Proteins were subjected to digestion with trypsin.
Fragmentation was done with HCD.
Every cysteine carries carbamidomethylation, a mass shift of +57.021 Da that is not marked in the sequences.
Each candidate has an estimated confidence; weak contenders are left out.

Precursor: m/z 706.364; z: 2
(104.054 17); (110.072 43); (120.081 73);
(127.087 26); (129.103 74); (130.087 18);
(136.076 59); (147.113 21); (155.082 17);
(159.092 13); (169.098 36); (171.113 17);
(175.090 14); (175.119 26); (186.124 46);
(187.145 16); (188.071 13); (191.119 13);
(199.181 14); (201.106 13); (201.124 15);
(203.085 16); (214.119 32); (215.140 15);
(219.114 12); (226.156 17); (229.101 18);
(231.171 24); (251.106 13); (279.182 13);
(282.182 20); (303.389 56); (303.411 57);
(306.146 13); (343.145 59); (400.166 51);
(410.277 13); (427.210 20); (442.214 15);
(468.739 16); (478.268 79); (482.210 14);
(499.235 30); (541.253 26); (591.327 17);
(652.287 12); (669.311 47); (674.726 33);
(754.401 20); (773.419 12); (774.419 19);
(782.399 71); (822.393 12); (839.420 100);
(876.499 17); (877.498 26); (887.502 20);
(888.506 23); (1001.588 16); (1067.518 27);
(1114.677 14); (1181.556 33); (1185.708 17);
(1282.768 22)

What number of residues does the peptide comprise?
Peptide length = 13 residues.

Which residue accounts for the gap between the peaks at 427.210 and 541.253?
The observed gap, 114.043, agrees with the residue mass of asparagine (N), 114.043.

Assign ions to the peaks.
immonium M 104.054, immonium H 110.072, immonium F 120.081, a2 191.119, b2 219.114, y2 231.171, int(PMN) 343.145, int(GPMN) 400.166, b4 427.210, int(PMNV) 442.214, b9++ 468.739, b5 541.253, b6-NH3 652.287, b6 669.311, a7 754.401, b7 782.399, b8-NH3 822.393, b8 839.420, b10 1067.518, b11 1181.556

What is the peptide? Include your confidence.
FAAHNQLGPMNVL
Chance of being right: 99%

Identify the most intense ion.
At m/z 839.420 the ion is b8, which denotes the first 8 residues (FAAHNQLG), charge 1+.

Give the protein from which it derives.
Leucine-rich PPR motif-containing protein, mitochondrial (bsf, Q9VJ86), residues 1240 to 1252.

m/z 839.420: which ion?
m/z 839.420 is identified as b8, representing the first 8 residues (FAAHNQLG), charge 1+.